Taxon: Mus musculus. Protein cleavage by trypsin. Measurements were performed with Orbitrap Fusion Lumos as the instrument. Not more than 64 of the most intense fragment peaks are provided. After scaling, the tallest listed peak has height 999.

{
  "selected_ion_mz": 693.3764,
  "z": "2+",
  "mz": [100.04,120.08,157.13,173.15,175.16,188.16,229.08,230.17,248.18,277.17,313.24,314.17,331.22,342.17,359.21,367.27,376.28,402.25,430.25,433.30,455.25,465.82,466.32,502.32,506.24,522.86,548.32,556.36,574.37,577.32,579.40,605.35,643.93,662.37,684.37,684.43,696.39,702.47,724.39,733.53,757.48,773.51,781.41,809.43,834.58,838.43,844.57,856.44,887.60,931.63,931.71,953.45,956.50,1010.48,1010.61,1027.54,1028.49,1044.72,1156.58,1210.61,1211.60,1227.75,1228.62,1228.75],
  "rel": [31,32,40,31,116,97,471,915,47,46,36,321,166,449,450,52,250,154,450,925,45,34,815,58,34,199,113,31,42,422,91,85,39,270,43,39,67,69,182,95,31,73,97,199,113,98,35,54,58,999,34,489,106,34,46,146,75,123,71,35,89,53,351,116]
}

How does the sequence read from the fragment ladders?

Taking the precursor at m/z 693.3764 with its charge of 2+, we get a neutral mass of 1384.738 Da.

y ions: C-terminus first, starting mass water plus a proton (19.018):
y1 376.28: +357.26 = K(+229.16)
y2 433.30: +57.02 = G
y3 548.32: +115.02 = perhaps D
y4 605.35: +57.03 = G
y5 662.37: +57.02 = G
y6 809.43: +147.06 = F
y7 956.50: +147.07 = F
y8 1027.54: +71.04 = A
MH+ minus the last y ion: 358.21 = E with the terminal +229.16

b series from the N-terminal end, starting value H+ (1.007):
b1 359.21: +358.20 = E with the terminal +229.16
b2 430.25: +71.04 = A
b3 577.32: +147.07 = F
b4 724.39: +147.07 = F
b5 781.41: +57.02 = G
b6 838.43: +57.02 = G
b7 953.45: +115.02 = perhaps D
b8 1010.48: +57.03 = G
Mass difference, last b ion to MH+ minus H2O: 357.25 = K(+229.16)

The steps fix (tmt)-EAFFGG(115.02 Da)GK(tmt), where a mass stands for residues that they leave open.

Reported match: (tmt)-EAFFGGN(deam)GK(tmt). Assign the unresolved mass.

Gap 115.02 -> N(deam) (115.027)
The whole peptide comes to 1384.739 Da, against 1384.738 measured.

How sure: 0.99
Ions assigned:
- 433.30: y2
- 230.17: cleaved tag
- 953.45: b7
- 430.25: b2
- 359.21: b1
- 577.32: b3
- 662.37: y5
- 376.28: y1
- 809.43: y6
- 724.39: b4
- 331.22: a1
- 402.25: a2
- 1027.54: y8
- 548.32: y3
- 956.50: y7
- 838.43: b6
- 781.41: b5
- 605.35: y4
- 696.39: a4
- 684.37: precursor-H2O 2+
- 1010.48: b8
- 120.08: imm(F)